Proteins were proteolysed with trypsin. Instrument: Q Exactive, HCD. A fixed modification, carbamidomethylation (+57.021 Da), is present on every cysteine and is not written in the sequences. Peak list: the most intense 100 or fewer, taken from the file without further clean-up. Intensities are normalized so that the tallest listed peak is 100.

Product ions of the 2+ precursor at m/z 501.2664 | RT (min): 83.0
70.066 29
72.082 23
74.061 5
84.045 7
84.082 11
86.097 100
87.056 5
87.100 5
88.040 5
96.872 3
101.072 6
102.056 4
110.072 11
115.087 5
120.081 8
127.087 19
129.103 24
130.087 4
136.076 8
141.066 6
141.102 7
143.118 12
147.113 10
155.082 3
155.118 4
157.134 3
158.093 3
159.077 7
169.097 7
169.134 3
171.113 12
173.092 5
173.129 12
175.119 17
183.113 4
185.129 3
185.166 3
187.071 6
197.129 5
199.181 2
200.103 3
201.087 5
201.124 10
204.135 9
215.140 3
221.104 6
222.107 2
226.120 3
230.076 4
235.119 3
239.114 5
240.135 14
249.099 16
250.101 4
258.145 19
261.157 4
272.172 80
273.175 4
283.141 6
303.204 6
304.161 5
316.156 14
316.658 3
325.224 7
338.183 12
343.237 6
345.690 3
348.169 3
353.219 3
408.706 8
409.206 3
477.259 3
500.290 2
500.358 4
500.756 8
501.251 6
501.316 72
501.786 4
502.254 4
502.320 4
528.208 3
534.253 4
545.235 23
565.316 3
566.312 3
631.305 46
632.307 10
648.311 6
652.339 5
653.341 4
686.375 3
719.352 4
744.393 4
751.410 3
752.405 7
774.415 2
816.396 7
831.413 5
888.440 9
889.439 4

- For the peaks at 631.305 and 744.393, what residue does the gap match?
  It works out to 113.088, which fits leucine or isoleucine (L/I) (residue mass 113.084).

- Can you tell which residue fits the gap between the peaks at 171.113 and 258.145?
  The peaks are 87.032 apart, matching serine (S) with residue mass 87.032.

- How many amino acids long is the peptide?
  Length: 9 residues.

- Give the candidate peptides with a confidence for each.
  #1 LGSLPTEER (0.99)

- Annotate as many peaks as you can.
  70.066 -> immonium P | 74.061 -> immonium T | 84.045 -> immonium E-18 | 86.097 -> immonium L/I | 87.100 -> immonium L/I+i | 102.056 -> immonium E | 143.118 -> a2 | 158.093 -> y1-17 | 171.113 -> b2 | 175.119 -> y1 | 240.135 -> b3-18 | 258.145 -> b3 | 304.161 -> y2 | 316.156 -> y5^2 | 316.658 -> y5^2+i | 353.219 -> b4-18 | 534.253 -> y4 | 631.305 -> y5 | 632.307 -> y5+i | 744.393 -> y6 | 888.440 -> y8 | 889.439 -> y8+i

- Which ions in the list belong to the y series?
  y1, y2, y4, y5, y6 and y8.

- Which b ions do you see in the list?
  b2 and b3.

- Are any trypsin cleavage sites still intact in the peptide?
  No missed cleavages.